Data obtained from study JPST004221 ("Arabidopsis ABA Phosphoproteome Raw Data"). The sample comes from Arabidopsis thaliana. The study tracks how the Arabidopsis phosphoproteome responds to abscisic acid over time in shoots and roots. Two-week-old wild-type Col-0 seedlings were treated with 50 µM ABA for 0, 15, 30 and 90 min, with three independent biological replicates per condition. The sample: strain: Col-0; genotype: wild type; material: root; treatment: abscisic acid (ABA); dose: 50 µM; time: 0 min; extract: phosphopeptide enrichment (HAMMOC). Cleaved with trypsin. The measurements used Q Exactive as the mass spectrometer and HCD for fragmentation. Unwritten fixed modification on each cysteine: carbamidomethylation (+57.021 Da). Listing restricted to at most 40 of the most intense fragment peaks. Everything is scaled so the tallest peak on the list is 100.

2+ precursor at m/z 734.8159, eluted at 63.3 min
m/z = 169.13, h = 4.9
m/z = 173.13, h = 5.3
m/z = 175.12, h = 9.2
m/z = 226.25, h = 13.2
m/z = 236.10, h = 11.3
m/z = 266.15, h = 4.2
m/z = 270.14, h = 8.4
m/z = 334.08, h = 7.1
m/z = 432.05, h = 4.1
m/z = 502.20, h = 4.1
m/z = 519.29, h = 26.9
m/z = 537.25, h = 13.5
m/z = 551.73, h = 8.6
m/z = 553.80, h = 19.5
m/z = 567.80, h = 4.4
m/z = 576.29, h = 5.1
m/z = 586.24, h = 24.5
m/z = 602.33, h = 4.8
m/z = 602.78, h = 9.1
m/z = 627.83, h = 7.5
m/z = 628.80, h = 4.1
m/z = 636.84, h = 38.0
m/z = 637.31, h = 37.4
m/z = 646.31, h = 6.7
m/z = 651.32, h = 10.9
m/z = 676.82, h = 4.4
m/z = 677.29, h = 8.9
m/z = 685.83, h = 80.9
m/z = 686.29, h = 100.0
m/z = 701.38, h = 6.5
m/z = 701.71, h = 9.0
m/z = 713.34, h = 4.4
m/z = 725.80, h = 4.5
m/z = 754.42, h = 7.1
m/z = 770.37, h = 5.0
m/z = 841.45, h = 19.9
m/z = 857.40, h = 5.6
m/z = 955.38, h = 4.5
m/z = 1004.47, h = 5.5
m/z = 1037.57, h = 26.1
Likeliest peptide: S(ph)PS(ph)PVSSIHLER (firm)
Mods: phosphorylation on S1 and phosphorylation on S3
Elemental formula: C56H95N17O25P2
Monoisotopic mass: 1467.6160 Da
Error: +0.8 ppm
Cleavages seen: 6 of 11
Order not shown by the fragments: P4-V5, S7-E11
Explained peaks: 685.83 = p-H3PO4^2; 519.29 = y9^2; 1037.57 = y9; 841.45 = y7; 553.80 = y10-H3PO4^2; 651.32 = y11^2; 175.12 = y1; 602.78 = y10^2; 334.08 = b3-H3PO4; 754.42 = y6; 602.33 = y11-H3PO4^2; 432.05 = b3